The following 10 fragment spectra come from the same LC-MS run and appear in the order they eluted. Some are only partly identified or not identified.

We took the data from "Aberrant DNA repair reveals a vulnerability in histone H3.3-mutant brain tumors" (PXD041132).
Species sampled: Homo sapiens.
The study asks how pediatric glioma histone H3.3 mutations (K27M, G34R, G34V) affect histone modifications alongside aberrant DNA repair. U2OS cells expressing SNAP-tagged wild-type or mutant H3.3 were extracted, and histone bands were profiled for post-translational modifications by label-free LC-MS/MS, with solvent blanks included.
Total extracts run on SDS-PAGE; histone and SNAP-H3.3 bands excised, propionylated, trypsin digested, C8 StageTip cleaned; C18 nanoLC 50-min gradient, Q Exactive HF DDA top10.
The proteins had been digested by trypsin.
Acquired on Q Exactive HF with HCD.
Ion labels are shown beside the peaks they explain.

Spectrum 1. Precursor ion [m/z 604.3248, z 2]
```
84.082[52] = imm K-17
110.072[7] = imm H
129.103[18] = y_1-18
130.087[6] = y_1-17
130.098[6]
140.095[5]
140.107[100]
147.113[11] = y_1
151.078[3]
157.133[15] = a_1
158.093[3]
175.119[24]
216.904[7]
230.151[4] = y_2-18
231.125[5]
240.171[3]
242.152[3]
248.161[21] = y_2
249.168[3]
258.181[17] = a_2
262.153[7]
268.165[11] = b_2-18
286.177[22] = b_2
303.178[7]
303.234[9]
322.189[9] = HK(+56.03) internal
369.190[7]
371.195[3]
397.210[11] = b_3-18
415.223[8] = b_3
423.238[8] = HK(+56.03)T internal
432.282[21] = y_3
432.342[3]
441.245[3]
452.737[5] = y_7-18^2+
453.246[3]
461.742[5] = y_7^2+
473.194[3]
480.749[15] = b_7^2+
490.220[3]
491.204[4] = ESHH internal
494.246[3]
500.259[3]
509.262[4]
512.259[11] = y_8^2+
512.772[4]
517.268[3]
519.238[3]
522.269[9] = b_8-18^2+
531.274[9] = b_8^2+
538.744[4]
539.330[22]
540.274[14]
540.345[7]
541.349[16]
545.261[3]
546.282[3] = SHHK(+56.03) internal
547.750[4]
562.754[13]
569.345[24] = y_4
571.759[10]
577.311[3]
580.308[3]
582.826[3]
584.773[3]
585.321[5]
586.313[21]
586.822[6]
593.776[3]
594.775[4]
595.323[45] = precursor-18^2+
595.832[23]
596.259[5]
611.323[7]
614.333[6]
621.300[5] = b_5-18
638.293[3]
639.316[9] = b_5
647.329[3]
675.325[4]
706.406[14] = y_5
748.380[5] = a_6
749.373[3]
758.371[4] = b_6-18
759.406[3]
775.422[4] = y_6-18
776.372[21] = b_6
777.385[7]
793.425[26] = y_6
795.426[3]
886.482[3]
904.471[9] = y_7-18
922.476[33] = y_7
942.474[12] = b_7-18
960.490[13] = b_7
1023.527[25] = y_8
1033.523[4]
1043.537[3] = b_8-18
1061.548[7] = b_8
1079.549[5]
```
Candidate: K(+56.03)TESHHK(+56.03)TK
Probability correct: 80%
Other candidates: (+56.03)-KTESHHK(+56.03)TK 10%

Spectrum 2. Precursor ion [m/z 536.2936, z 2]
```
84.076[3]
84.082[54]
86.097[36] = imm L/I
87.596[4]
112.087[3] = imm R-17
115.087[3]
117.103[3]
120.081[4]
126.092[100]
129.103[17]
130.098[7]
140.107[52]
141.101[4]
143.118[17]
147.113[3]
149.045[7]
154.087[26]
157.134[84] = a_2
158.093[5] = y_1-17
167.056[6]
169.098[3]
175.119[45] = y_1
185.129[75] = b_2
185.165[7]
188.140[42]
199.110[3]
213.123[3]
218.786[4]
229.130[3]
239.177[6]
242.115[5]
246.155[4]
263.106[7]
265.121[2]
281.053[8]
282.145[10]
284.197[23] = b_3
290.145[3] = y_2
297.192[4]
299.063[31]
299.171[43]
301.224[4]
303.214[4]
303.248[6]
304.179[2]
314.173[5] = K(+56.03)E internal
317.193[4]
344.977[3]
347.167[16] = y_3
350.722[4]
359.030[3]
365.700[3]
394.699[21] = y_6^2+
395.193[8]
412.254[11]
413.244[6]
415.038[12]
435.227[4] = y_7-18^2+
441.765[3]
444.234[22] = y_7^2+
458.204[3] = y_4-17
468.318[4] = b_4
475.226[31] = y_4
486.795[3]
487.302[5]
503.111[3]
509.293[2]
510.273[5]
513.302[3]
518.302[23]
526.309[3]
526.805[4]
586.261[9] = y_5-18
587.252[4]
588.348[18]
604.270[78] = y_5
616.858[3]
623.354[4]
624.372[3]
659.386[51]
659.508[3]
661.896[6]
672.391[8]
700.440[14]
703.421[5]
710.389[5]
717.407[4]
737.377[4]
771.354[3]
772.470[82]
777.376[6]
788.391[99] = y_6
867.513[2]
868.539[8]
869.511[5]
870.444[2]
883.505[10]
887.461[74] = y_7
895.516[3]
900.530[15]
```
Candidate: ALVK(+56.03)EQGDR
Probability correct: 90%
Precursor mass error: +0.6 ppm; Matched intensity: 42%; Backbone bonds with an ion: 7 of 8; Order not shown by the fragments: A1-L2

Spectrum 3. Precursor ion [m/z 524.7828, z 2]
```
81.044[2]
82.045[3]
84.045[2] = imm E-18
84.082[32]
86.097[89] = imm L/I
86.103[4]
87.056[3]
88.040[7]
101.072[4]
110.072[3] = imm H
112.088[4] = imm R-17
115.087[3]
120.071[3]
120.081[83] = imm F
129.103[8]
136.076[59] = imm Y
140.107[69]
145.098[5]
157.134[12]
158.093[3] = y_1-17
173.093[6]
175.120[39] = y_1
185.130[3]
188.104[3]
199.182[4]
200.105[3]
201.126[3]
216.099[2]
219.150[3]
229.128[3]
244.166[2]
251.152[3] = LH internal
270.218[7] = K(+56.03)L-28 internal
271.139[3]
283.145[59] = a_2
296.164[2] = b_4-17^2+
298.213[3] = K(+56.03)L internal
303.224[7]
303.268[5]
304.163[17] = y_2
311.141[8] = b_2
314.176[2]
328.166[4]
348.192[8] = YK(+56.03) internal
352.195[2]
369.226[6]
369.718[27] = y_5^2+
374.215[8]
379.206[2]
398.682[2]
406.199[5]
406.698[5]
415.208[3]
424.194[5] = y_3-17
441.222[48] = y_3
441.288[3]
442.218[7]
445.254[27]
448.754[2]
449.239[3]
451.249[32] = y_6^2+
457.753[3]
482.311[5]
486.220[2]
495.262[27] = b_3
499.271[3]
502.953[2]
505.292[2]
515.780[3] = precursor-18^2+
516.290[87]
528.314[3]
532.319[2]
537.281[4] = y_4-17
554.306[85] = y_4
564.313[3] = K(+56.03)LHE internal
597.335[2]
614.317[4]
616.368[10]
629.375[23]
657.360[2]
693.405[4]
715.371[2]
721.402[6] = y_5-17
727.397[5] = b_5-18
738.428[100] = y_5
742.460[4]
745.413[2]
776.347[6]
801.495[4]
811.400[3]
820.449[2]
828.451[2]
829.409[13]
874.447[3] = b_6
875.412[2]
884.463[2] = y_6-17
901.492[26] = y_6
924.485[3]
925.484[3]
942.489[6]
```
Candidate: FYK(+56.03)LHER
Probability correct: 90%
Precursor mass error: +0.8 ppm; Matched intensity: 61%; Backbone bonds with an ion: 6 of 6; Order not shown by the fragments: none

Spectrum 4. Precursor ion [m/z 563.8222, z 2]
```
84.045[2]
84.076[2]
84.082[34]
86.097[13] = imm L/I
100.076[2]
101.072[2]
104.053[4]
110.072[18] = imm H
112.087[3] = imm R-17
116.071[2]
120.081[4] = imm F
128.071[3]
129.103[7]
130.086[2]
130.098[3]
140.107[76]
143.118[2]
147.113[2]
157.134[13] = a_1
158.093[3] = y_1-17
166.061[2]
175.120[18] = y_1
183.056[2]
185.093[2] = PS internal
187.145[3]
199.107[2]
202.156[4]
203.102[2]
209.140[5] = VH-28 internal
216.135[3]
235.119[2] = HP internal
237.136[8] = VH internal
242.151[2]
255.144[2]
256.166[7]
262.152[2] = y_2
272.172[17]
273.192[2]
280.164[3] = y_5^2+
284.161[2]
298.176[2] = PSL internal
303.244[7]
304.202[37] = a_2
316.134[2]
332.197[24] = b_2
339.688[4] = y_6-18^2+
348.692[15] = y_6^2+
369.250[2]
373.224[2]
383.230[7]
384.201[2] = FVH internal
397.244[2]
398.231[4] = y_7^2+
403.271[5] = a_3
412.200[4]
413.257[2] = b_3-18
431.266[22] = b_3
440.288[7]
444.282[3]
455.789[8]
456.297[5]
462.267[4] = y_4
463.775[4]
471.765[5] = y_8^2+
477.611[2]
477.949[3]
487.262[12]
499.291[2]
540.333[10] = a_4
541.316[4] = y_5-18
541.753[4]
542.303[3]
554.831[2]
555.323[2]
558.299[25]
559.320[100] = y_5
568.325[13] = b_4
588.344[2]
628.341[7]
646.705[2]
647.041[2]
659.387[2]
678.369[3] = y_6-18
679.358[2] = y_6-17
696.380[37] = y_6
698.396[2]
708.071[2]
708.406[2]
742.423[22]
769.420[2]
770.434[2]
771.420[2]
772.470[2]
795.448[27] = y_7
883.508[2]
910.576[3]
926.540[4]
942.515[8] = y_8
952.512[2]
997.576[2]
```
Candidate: K(+56.03)FVHPSLSR
Probability correct: 90%
Precursor mass error: +0.3 ppm; Matched intensity: 54%; Backbone bonds with an ion: 7 of 8; Order not shown by the fragments: S6-L7

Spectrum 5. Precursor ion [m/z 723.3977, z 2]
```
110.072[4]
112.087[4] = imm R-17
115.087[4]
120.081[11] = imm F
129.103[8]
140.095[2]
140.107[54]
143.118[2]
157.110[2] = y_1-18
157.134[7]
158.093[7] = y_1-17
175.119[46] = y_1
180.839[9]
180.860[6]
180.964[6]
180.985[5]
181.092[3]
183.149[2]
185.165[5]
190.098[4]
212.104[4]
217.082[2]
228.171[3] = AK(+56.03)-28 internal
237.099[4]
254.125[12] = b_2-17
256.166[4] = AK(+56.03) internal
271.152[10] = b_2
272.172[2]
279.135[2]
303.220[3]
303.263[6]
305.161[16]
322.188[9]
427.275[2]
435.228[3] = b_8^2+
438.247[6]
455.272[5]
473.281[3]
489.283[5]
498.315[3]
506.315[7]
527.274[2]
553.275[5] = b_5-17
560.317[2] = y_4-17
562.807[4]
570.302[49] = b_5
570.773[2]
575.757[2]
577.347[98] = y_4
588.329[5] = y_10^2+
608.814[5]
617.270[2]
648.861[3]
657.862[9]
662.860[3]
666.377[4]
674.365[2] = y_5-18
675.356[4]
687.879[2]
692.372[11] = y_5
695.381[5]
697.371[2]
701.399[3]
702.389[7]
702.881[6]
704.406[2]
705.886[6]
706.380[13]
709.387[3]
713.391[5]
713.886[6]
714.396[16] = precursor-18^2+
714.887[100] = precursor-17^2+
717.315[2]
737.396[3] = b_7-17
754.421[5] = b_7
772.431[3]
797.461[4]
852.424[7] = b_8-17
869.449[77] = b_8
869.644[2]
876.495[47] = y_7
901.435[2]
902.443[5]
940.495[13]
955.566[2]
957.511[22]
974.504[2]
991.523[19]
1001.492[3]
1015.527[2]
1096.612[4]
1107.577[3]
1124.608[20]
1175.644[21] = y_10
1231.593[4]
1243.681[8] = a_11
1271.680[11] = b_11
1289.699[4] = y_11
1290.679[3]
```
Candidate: RNAVELADFAK(+56.03)R
Probability correct: 35%
Other candidates: RNALVEADFAK(+56.03)R 5%

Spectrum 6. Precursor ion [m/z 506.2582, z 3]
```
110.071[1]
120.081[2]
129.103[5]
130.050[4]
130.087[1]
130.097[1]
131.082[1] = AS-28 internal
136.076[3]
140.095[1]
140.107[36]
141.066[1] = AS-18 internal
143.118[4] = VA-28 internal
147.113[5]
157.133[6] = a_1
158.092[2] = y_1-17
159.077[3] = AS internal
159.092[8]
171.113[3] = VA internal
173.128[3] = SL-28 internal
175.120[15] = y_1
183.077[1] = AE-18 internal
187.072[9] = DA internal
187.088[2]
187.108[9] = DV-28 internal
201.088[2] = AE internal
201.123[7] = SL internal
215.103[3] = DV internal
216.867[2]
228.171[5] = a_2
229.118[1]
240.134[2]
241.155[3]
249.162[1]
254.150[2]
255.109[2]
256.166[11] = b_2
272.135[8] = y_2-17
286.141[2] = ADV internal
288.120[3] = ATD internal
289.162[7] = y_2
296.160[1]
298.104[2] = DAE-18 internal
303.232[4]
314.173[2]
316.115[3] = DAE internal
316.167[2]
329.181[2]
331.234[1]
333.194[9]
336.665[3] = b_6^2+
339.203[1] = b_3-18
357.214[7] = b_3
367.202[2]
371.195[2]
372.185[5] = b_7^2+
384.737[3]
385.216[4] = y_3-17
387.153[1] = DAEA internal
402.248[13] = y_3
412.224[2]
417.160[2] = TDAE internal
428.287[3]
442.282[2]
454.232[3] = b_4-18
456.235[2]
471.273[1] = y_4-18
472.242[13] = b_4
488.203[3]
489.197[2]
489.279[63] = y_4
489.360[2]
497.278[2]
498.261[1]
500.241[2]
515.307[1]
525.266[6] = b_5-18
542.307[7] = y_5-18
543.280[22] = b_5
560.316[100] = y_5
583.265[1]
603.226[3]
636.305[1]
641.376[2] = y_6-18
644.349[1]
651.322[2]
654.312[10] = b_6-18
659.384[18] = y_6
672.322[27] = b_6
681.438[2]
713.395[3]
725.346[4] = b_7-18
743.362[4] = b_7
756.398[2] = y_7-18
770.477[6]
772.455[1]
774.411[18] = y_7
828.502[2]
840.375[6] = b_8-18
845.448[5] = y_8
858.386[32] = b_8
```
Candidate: (+56.03)-KATDAEADVASLNR
Probability correct: 65%
Other candidates: K(+56.03)ATDAEADVASLNR 15%

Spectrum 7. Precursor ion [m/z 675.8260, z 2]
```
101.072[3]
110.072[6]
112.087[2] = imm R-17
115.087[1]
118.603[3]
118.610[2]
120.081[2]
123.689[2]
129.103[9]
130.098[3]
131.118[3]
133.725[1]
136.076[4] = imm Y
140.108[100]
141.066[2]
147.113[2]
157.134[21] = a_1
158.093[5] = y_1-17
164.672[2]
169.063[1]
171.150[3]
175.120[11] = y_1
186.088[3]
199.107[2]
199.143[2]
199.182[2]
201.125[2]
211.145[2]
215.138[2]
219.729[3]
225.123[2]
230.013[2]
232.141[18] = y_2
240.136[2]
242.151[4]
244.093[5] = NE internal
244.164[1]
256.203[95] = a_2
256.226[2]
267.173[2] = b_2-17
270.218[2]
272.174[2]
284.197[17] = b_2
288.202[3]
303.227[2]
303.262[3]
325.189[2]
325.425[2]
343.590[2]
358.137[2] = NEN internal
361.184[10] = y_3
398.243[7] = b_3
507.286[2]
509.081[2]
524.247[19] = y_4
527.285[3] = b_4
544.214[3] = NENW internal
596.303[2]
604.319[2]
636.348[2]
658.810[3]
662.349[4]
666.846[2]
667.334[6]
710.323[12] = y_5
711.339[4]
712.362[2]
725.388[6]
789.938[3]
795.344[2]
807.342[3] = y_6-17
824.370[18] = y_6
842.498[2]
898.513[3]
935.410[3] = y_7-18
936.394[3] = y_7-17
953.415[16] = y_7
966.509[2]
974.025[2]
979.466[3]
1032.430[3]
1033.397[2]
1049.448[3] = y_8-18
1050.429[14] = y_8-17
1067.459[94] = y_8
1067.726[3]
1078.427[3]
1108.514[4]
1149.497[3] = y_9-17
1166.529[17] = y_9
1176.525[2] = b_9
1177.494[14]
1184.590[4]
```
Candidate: K(+56.03)VNENWYEGR
Probability correct: 90%
Precursor mass error: +0.8 ppm; Matched intensity: 60%; Backbone bonds with an ion: 9 of 9; Order not shown by the fragments: none

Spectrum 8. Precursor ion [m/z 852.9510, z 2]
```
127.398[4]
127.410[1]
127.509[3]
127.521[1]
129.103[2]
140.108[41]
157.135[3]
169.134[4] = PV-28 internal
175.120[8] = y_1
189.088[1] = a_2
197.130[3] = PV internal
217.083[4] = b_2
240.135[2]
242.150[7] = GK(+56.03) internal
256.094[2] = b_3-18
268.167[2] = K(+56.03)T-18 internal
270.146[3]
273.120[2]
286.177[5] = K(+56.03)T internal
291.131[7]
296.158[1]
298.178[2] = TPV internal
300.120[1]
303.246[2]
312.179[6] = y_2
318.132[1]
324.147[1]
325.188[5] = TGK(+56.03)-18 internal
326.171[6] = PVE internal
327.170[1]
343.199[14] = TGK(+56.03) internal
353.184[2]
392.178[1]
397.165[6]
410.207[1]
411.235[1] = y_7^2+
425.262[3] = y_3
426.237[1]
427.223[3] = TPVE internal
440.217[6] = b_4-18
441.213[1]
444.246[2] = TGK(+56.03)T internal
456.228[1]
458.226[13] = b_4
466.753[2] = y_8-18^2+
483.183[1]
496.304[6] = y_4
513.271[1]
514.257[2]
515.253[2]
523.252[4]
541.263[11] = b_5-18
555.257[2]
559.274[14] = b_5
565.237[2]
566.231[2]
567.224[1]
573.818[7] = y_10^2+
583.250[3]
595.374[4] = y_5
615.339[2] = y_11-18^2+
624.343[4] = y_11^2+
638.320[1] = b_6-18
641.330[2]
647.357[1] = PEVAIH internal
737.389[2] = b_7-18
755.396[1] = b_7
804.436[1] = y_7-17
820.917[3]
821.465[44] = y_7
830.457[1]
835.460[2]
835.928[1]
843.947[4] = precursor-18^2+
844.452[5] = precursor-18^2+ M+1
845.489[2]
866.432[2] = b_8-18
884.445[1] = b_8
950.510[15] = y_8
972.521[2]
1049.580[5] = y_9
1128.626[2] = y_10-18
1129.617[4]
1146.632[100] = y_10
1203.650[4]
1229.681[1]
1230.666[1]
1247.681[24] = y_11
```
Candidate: DTGK(+56.03)TPVEPEVAIHR
Probability correct: 90%
Precursor mass error: +1.9 ppm; Matched intensity: 72%; Backbone bonds with an ion: 11 of 14; Order not shown by the fragments: D1-T2, G3-K4, P9-E10

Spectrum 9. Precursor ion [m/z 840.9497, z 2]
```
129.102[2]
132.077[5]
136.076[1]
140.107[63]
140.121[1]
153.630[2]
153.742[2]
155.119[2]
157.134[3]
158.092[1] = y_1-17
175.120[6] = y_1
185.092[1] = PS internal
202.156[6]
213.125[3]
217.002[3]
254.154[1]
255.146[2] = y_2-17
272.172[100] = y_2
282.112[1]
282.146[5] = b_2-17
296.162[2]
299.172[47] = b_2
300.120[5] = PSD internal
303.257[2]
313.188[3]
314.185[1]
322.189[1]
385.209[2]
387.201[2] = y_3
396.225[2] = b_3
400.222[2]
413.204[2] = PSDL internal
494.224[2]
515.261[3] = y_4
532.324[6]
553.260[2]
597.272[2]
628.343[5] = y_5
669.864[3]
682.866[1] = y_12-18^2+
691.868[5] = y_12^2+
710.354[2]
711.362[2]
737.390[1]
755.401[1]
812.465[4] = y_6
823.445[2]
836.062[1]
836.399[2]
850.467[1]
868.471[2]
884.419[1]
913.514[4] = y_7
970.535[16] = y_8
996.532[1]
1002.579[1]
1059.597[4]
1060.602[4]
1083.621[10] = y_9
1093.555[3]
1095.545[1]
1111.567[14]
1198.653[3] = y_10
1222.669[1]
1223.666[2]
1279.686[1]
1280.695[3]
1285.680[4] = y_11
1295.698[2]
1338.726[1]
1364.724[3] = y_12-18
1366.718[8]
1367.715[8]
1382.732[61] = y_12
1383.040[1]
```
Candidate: NK(+56.03)PSDLGTK(+56.03)LQDPR
Probability correct: 90%
Precursor mass error: +0.4 ppm; Matched intensity: 60%; Backbone bonds with an ion: 12 of 13; Order not shown by the fragments: N1-K2

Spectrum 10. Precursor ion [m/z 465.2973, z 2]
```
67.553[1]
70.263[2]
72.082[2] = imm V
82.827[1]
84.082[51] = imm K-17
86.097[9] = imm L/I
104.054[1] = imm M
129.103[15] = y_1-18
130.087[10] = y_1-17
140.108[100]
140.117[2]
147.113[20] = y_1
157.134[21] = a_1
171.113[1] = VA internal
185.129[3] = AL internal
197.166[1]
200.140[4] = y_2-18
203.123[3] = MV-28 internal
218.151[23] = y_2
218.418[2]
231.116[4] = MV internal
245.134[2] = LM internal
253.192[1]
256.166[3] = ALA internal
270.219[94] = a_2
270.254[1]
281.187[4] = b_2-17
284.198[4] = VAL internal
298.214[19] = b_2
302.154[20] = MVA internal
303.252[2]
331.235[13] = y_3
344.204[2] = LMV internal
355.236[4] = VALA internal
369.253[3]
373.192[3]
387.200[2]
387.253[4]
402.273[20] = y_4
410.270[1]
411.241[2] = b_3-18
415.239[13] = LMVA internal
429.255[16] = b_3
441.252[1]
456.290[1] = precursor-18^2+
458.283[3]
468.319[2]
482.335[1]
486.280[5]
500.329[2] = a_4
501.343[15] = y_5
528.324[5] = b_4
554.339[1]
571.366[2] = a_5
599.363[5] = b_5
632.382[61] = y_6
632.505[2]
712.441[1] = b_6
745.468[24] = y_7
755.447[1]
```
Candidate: K(+56.03)LMVALAK
Probability correct: 80%
Other candidates: (+56.03)-KLMVALAK 10%